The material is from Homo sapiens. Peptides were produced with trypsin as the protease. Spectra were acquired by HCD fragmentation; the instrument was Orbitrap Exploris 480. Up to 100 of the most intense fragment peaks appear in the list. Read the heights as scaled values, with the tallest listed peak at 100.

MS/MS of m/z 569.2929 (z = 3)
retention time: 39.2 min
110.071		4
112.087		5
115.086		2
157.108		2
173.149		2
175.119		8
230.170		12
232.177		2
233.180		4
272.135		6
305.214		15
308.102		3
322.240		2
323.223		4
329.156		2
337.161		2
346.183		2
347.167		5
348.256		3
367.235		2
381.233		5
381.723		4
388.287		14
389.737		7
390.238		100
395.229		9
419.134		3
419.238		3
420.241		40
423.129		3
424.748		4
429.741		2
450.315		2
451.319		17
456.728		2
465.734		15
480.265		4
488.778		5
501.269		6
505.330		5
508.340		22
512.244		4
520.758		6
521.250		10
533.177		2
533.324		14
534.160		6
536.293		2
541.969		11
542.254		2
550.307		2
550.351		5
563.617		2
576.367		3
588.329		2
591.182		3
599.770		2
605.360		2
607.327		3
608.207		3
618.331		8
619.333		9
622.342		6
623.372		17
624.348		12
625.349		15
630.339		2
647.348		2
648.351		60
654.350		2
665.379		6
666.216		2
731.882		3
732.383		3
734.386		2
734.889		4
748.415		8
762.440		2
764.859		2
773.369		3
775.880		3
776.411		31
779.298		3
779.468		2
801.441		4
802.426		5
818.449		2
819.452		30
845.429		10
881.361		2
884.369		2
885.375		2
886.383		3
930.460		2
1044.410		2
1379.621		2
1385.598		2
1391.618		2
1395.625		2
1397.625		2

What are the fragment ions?
y1 = 451.319; y2 = 508.340; y3 = 623.372; y4 = 779.468; y4 2+ = 390.238; y5 = 930.460; y5 2+ = 465.734; b1 = 420.241; b2 = 533.324; b3 = 648.351; b4 = 776.411; b6 2+ = 542.254; b7 2+ = 599.770; y3-H2O = 605.360; y4-NH3 = 762.440; y4-H2O 2+ = 381.233; y4-NH3 2+ = 381.723; y5-H2O 2+ = 456.728; y6-H2O 2+ = 520.758; y6-NH3 2+ = 521.250; b3-H2O = 630.339; a2 = 505.330; a4 = 748.415; p-NH3 3+ = 563.617; int RD = 272.135; int C[Trioxidation]R = 308.102; int RDG = 329.156; int C[Trioxidation]RD = 423.129; immonium R-NH3 = 112.087; whole tag = 305.214

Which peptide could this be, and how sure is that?
[TMTpro]-DLDQC[Trioxidation]RDGK[TMTpro]
P(correct): 90%

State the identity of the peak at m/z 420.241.
m/z 420.241 represents b1, namely the first residue (D), charge 1+.

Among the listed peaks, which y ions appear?
y1, y2, y3, y4 and y5.

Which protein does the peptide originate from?
Protein S100-A10 (S100A10, P60903), residues 58 to 66.

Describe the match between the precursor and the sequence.
Theory gives m/z 569.2939; the error is then -1.7 ppm.